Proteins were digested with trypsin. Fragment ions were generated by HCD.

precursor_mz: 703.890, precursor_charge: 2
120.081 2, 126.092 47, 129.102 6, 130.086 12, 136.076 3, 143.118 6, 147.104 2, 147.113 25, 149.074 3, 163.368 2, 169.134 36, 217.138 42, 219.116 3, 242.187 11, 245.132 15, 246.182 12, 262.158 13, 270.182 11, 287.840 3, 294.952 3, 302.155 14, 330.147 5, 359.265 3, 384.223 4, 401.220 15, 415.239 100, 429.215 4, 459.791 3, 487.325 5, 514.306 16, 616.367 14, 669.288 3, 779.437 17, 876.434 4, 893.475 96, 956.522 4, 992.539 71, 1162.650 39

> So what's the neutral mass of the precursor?
1405.765 Da = 2 × (m/z − 1.00728).

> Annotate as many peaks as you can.
147.113 is y1 | 246.182 is y2 | 359.265 is y3 | 487.325 is y4 | 616.367 is y5 | 779.437 is y6 | 893.475 is y7 | 992.539 is y8 | 1162.650 is y9 | 245.132 is b2 | 415.239 is b3 | 514.306 is b4 | 129.102 is y1-H2O | 130.086 is y1-NH3 | 217.138 is a2 | 242.187 is internal-K[+42.0106]V-CO | 270.182 is internal-K[+42.0106]V | 302.155 is internal-MK[+42.0106] | 384.223 is internal-K[+42.0106]VN | 401.220 is internal-MK[+42.0106]V | 126.092 is immonium K(ac)-NH3 | 136.076 is immonium Y | 143.118 is immonium K(ac)

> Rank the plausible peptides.
#1 IMK[+42.0106]VNYEQIVK, probable
#2 [+42.0106]-IMKVNYEQIVK, outside chance
The doubt is over which residue is modified.

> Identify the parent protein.
Max-like protein X (MLX, Q9UH92), residues 210 to 220.

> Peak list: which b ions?
b2, b3 and b4.

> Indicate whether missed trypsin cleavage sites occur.
No missed sites.

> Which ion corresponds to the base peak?
Identity of m/z 415.239: b3 - the first 3 residues (IMK), charge 1+.